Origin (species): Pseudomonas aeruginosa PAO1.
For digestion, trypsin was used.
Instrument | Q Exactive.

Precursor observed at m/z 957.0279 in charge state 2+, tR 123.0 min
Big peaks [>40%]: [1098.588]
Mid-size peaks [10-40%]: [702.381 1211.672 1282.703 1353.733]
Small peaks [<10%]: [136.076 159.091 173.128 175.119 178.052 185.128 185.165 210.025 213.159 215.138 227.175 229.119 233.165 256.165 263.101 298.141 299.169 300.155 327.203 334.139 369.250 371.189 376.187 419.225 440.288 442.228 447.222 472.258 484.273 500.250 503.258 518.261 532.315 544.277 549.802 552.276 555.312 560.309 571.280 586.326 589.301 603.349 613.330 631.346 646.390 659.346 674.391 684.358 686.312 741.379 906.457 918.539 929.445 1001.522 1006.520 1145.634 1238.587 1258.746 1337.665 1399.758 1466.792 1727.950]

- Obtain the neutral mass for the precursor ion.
  Evaluating 2 × (m/z − 1.00728) gives 1912.041 Da.

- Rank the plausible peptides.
  LFDALAAIPQTLGVAQER
ID confidence: 99%

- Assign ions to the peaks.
  175.12 -> y1, 185.13 -> int. AL, 215.14 -> int. TL, 233.17 -> a2, 256.17 -> int. ALA, 263.10 -> int. FD, 299.17 -> int. VAQ, 300.16 -> int. DAL, 327.20 -> int. ALAA, 334.14 -> int. FDA, 369.25 -> int. LAAI, 371.19 -> int. DALA, 376.19 -> b3, 419.23 -> a4, 447.22 -> b4, 503.26 -> y4, 532.32 -> a5, 549.80 -> y10^2, 560.31 -> b5, 603.35 -> a6, 613.33 -> b6-18, 631.35 -> b6, 659.35 -> y6, 702.38 -> b7, 1001.52 -> y9, 1098.59 -> y10, 1211.67 -> y11, 1282.70 -> y12, 1353.73 -> y13

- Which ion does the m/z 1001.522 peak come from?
  The peak at m/z 1001.522 belongs to y9, i.e. the last 9 residues (QTLGVAQER), charge 1+.

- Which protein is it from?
  Ribosomal RNA large subunit methyltransferase K/L (rlmL, Q9HZG0), residues 485 to 502.

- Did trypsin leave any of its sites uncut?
  No missed cleavages.

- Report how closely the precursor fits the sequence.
  Taking 957.0282 as the calculated m/z, the error equals -0.3 ppm.